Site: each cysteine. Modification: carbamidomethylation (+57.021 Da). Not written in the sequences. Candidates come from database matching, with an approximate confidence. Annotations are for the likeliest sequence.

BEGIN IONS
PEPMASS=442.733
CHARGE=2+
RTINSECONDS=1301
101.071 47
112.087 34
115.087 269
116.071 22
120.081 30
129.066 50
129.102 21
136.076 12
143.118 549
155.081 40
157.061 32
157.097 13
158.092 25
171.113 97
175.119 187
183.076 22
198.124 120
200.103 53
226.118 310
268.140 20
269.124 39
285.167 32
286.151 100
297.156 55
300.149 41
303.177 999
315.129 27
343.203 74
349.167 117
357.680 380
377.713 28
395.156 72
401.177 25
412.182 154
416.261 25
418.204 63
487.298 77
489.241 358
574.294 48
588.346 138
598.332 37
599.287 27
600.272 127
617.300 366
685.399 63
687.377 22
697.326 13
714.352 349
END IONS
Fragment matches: immonium Q at 101.071 | immonium R-NH3 at 112.087 | a_2 at 143.118 | y_1-NH3 at 158.092 | b_2 at 171.113 | y_1 at 175.119 | int(PQ-CO) at 198.124 | int(QA) at 200.103 | int(PQ) at 226.118 | y_2-H2O at 285.167 | y_2-NH3 at 286.151 | int(PQA) at 297.156 | y_5-H2O²⁺ at 300.149 | y_2 at 303.177 | int(QAD) at 315.129 | y_6-NH3²⁺ at 349.167 | y_6²⁺ at 357.680 | y_3-NH3 at 401.177 | int(PQAD) at 412.182 | y_3 at 418.204 | y_4 at 489.241 | y_5-H2O at 599.287 | y_5-NH3 at 600.272 | y_5 at 617.300 | y_6-NH3 at 697.326 | y_6 at 714.352
Matches:
  GLPQADQR (prob. 0.99)
Modifications: none
Explained intensity: 80%
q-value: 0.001
Observed mass: 883.451 Da

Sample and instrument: The sample under study is from Synechococcus elongatus PCC 7942 = FACHB-805. Sample conditions: strain: PCC 7942; material: isolated thylakoid membranes; genotype: wild type; medium: BG11; treatment: growth light (40 µmol photons m-2 s-1); time: 14 days. The digest was prepared with trypsin. Acquisition was done on Q Exactive.